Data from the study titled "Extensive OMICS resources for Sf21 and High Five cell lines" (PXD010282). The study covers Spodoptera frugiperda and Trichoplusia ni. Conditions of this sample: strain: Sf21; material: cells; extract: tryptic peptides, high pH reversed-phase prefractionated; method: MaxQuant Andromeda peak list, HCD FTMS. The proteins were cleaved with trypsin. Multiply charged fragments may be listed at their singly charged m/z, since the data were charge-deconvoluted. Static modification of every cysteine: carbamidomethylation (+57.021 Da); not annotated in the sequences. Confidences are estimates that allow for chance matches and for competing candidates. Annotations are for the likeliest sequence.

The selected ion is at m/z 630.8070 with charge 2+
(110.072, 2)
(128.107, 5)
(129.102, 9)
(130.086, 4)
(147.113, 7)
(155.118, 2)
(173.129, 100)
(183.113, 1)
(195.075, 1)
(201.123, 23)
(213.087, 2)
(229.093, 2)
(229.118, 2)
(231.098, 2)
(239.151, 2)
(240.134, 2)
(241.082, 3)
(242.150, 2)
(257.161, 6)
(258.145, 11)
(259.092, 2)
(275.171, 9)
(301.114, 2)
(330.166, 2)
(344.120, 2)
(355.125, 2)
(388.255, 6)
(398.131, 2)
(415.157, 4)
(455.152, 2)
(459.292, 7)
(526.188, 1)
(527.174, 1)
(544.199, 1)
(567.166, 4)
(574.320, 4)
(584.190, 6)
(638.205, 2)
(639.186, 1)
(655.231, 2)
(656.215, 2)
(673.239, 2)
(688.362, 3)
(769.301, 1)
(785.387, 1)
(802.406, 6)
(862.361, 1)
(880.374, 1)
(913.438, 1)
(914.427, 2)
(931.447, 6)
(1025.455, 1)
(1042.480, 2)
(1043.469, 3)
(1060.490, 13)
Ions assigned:
| m/z | ion |
|---|---|
| 129.102 | y1-H2O |
| 130.086 | y1-NH3 |
| 147.113 | y1 |
| 173.129 | a2 |
| 183.113 | b2-H2O |
| 201.123 | b2 |
| 229.093 | internal NN |
| 229.118 | internal VE |
| 231.098 | internal EE-CO |
| 241.082 | internal EE-H2O |
| 242.150 | internal IQ |
| 257.161 | y2-H2O |
| 258.145 | y2-NH3 |
| 259.092 | internal EE |
| 275.171 | y2 |
| 301.114 | internal NDA |
| 330.166 | b3 |
| 344.120 | internal NND |
| 388.255 | y3 |
| 415.157 | internal NNDA |
| 459.292 | y4 |
| 574.320 | y5 |
| 688.362 | y6 |
| 802.406 | y7 |
| 913.438 | y8-H2O |
| 914.427 | y8-NH3 |
| 931.447 | y8 |
| 1042.480 | y9-H2O |
| 1043.469 | y9-NH3 |
| 1060.490 | y9 |
Sequences that fit:
  TVEENNDAIQK - 99%
Molecular formula: C51H85N15O22; Calculated mass: 1259.5994 Da; Precursor mass error: +0.1 ppm; Bond coverage: 9 of 10